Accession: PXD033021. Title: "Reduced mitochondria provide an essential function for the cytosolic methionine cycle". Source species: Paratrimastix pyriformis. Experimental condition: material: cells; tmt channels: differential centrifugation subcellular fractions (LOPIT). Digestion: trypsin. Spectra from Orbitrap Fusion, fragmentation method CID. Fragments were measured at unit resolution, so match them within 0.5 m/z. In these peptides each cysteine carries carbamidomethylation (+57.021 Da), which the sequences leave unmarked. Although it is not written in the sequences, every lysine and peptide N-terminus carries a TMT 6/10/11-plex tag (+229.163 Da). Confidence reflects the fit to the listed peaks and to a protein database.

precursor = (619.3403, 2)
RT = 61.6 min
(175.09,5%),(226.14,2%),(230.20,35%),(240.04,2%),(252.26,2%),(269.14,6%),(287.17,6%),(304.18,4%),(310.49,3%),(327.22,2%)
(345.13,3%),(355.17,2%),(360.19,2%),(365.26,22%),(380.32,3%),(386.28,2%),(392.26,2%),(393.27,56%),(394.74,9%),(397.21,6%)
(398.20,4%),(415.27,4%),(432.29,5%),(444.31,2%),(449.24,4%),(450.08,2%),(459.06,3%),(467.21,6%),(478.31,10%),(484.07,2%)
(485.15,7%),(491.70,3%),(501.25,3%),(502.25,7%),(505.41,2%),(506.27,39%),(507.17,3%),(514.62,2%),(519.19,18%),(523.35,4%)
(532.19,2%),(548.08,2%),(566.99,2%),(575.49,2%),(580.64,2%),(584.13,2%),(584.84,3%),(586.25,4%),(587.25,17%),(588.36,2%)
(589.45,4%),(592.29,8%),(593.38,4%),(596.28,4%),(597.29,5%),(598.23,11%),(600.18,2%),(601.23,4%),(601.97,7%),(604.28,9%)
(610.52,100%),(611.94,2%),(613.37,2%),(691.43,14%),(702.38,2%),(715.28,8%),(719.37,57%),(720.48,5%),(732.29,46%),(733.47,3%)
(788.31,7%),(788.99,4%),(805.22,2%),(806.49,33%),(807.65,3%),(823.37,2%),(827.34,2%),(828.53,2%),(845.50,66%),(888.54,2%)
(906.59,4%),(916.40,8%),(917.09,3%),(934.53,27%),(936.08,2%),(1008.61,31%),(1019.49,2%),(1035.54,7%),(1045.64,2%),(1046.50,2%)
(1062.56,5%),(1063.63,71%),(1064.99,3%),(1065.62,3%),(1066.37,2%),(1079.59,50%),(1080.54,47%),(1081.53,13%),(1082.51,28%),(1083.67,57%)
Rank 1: YINVSQER
Assignment confidence: 99%
Also possible: n/a
Modifications: only the fixed ones
Theoretical neutral mass: 1236.6665 Da
Share of listed intensity explained: 55%
Backbone bonds with an ion: 6 of 7
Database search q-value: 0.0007
Protein's organism: Paratrimastix pyriformis
Precursor neutral mass: 1236.666 Da
Residues whose order the peaks leave open: N3-V4
Peak identities:
175.09 → y1
304.18 → y2
432.29 → y3
519.19 → y4
732.29 → y6
845.50 → y7
393.27 → b1
506.27 → b2
719.37 → b4
806.49 → b5
934.53 → b6
1063.63 → b7
287.17 → y2-NH3
501.25 → y4-H2O
502.25 → y4-NH3
715.28 → y6-NH3
828.53 → y7-NH3
1045.64 → b7-H2O
365.26 → a1
478.31 → a2
592.29 → a3
691.43 → a4
610.52 → prec-H2O^2
507.17 → b2 iso1
720.48 → b4 iso1
733.47 → y6 iso1
807.65 → b5 iso1